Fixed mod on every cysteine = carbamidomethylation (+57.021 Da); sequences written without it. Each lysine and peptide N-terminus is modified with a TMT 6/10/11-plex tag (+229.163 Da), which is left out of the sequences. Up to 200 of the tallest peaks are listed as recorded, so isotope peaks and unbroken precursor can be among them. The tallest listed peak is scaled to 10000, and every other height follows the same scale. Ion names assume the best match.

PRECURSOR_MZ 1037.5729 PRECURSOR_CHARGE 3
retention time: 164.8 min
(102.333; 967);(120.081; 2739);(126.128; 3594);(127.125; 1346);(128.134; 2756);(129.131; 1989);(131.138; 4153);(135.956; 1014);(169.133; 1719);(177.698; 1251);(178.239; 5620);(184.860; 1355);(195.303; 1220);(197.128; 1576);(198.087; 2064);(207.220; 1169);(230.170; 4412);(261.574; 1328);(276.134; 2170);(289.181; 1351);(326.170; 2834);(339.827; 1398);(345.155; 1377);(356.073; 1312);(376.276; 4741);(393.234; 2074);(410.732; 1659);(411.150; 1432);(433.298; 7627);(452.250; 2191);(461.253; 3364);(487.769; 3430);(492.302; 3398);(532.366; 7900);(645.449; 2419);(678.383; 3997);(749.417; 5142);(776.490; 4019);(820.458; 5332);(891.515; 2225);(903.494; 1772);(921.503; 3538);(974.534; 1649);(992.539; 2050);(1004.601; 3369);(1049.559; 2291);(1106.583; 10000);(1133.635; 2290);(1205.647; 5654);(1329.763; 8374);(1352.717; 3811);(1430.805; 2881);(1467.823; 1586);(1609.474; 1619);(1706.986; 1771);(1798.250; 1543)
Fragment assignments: 1106.583 [b9+]; 1329.763 [y10+]; 532.366 [y3+]; 433.298 [y2+]; 1205.647 [b10+]; 820.458 [b5+]; 749.417 [b4+]; 376.276 [y1+]; 230.170 [tag ion]; 131.138 [reporter ion]; 776.490 [y5+]; 678.383 [b3+]; 1352.717 [b11+]; 126.128 [reporter ion]; 921.503 [b6+]; 492.302 [b2+]; 1004.601 [y7+]; 1430.805 [y11+]; 326.170 [int(PVE)]; 128.134 [reporter ion]; 120.081 [imm. F]; 645.449 [y4+]; 1049.559 [b8+]; 1133.635 [y8+]; 891.515 [y6+]; 276.134 [int(FQ)]; 393.234 [b1+]; 992.539 [b7+]; 129.131 [reporter ion]; 903.494 [b6-H2O+]; 169.133 [int(PV-CO)]; 974.534 [b7-H2O+]; 197.128 [int(PV)]; 127.125 [reporter ion]
Putative peptide: YVWAATAGGVFQSITPVEIDMIVGK (firm)
Modifications: only the fixed ones; Elemental formula: C139[13C]8H230N30[15N]2O39S; Explained intensity: 76%; Protein match: Profilin (PFN2, A0ABI7Y551); Organism: Felis catus; Precursor neutral mass: 3109.697 Da

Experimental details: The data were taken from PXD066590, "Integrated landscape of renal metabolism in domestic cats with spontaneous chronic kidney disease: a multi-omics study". Sample origin: Felis catus. Experimental condition: material: kidney medulla. The proteins had been digested by trypsin. Run on Orbitrap Fusion Lumos.